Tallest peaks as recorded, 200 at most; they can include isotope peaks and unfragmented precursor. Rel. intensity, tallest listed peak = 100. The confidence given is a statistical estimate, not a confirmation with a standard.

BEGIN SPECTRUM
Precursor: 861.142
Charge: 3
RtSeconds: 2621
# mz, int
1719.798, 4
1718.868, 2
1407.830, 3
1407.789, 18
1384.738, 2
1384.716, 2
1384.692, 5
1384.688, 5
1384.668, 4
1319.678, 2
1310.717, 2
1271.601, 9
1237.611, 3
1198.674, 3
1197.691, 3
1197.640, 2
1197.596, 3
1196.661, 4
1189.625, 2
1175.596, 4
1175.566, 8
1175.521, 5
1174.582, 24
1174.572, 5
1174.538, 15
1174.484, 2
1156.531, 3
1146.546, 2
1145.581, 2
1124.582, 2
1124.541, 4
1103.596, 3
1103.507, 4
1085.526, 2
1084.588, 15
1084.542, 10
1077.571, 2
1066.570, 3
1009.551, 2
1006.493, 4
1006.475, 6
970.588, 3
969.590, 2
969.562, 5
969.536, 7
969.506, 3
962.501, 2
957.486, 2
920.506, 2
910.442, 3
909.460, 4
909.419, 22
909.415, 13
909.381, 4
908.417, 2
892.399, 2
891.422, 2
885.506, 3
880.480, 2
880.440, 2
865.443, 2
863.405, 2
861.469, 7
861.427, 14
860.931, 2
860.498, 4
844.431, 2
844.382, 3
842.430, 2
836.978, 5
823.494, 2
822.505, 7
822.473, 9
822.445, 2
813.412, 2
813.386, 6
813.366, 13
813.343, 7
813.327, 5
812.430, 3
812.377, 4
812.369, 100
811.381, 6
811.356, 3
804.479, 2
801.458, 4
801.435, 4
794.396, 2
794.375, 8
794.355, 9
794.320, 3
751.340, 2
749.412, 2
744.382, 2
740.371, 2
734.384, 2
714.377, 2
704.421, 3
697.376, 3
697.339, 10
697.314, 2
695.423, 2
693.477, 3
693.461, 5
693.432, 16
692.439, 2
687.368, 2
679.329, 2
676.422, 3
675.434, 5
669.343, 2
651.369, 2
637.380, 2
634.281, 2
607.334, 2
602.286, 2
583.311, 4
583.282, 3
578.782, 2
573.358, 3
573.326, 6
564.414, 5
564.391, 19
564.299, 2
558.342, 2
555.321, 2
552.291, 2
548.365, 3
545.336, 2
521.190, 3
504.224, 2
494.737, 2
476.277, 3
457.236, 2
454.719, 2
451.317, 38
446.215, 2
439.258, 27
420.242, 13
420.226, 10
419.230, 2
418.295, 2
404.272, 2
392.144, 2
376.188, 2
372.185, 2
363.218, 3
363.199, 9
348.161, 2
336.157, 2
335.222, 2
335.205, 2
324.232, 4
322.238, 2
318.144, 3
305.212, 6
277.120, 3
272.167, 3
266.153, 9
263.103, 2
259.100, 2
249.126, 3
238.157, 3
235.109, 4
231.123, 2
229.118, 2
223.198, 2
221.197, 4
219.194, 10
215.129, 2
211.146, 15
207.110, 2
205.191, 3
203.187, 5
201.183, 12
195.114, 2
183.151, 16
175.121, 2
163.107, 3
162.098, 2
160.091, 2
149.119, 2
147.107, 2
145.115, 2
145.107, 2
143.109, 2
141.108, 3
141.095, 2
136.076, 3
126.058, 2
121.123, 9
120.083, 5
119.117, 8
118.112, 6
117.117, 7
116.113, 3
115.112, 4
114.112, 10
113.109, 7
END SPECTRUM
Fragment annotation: y1 +K(itraq8) 451.317, y2 +L 564.391, y3 +E 693.432, y4 +E 822.473, y5 +F 969.562, y6 +D 1084.588, y7 +I 1197.640, y9 +PL 1407.789, y12^2 +PPA 836.978, y13^2 +P 885.506, b1 +(itraq8)-D 420.242, b2 +Y 583.311, b3 +N 697.339, b4 +D 812.369, b5 +P 909.419, b6 +P 1006.475, b7 +P 1103.507, b8 +A 1174.572, b9 +P 1271.601, b10 +L 1384.692, y3-H2O 675.434, y3-NH3 676.422, y4-H2O 804.479, y5-H2O^2 476.277, y6-H2O 1066.570, b3-H2O 679.329, b4-H2O 794.355, b5-H2O 891.422, b5-NH3 892.399, b7-H2O 1085.526, b8-H2O 1156.531, a3 669.343, int PP 195.114, int ID 229.118, int DF-CO 235.109, int DF 263.103, int FE 277.120, int PPPA 363.199, int IDF 376.188, int DFE 392.144, int DFEE 521.190, immonium Y 136.076, intact tag 305.212, reporter 113.109, reporter 114.112, reporter 115.112, reporter 116.113, reporter 117.117, reporter 118.112, reporter 119.117
Rank 1: (itraq8)-DYNDPPPAPLIDFEELK(itraq8)
Estimated confidence: confident, 99%
PTMs: an iTRAQ 8-plex tag on the N-terminus and an iTRAQ 8-plex tag on K17
Elemental formula: C105[13C]14H181N25[15N]2O36
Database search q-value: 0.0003

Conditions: The specimen is from Arachis hypogaea. Recorded for this sample: run type: fraction series; material: shell; extract: high-pH reversed-phase peptide fraction; itraq channels: mixed treatment conditions. Proteolytic enzyme: trypsin. For these measurements the instrument was TripleTOF 5600.